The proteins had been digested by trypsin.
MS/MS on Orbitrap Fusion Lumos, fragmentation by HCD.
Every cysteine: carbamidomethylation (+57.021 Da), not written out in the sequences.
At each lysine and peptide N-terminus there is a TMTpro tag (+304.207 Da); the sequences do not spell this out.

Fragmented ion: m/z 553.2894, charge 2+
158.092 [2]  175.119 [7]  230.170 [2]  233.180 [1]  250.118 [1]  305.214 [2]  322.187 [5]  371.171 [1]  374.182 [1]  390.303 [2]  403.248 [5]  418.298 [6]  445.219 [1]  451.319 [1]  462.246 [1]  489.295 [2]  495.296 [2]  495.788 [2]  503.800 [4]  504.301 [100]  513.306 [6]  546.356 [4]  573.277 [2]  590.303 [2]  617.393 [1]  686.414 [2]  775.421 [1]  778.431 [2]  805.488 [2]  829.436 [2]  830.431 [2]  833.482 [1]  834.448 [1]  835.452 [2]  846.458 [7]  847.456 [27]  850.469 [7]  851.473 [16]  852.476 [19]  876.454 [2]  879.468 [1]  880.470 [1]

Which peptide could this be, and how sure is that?
AGLAS[Phospho]FR, 98%

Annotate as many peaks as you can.
y1-NH3 158.092; y1 175.119; whole tag 305.214; y2 322.187; y4-H3PO4 462.246; precursor-H3PO4 2+ 504.301; b3 546.356; b4 617.393; b5-H3PO4 686.414; b6-H3PO4 833.482

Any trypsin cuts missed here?
Count: 0.

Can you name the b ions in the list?
b3 and b4.

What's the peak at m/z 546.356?
The annotation at m/z 546.356 is b3, which stands for the first 3 residues (AGL), charge 1+.